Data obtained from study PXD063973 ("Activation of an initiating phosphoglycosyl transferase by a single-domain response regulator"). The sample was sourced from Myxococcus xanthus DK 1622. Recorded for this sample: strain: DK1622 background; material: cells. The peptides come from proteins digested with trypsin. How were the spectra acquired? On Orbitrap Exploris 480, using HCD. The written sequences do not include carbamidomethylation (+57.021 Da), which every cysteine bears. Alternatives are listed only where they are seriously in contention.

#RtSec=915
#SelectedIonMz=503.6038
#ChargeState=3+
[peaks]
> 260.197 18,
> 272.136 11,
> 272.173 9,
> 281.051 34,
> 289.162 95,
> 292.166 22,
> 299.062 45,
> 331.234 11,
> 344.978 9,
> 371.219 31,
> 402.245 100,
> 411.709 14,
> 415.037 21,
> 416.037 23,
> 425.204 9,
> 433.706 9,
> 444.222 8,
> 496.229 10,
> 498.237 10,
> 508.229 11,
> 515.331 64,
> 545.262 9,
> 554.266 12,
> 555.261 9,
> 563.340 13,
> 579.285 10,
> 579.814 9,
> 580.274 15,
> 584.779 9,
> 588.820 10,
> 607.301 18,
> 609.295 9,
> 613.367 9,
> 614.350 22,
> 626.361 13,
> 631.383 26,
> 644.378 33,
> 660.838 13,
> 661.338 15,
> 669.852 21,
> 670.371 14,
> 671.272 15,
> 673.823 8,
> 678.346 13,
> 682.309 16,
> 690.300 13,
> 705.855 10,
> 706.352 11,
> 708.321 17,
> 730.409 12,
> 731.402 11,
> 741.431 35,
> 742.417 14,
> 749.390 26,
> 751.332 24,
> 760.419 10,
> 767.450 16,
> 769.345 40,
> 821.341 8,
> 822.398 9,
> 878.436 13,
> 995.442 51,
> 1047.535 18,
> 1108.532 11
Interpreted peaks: 260.197 = y2 | 331.234 = y3 | 545.262 = b10-18^2 | 554.266 = b10^2 | 579.814 = y11-17^2 | 613.367 = y6-18 | 614.350 = y6-17 | 631.383 = y6 | 660.838 = y12-18^2 | 661.338 = y12-17^2 | 669.852 = y12^2 | 678.346 = b6 | 742.417 = y7-18 | 749.390 = b7 | 760.419 = y7 | 878.436 = b8 | 1047.535 = y10
Best match: GLYKTDAEQTAALK
Conf.: near certain, 99%
Alternative assignments: none
PTMs: none | Chemical formula: C66H109N17O23 | Monoisotopic mass: 1507.7882 Da | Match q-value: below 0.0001 | Source protein: Uncharacterized protein (MXAN_1705, Q1DBL7) | Protein positions: 164-177 | Organism: Myxococcus xanthus
Likely interfering peptide: VSEHTQSPEILGGR, 3+, precursor 503.92. Ions: 289.162 = y3 | 402.245 = y4 | 515.331 = y5 | 644.378 = y6 | 741.431 = y7 | 769.345 = b7 | 995.442 = b9 | 1108.532 = b10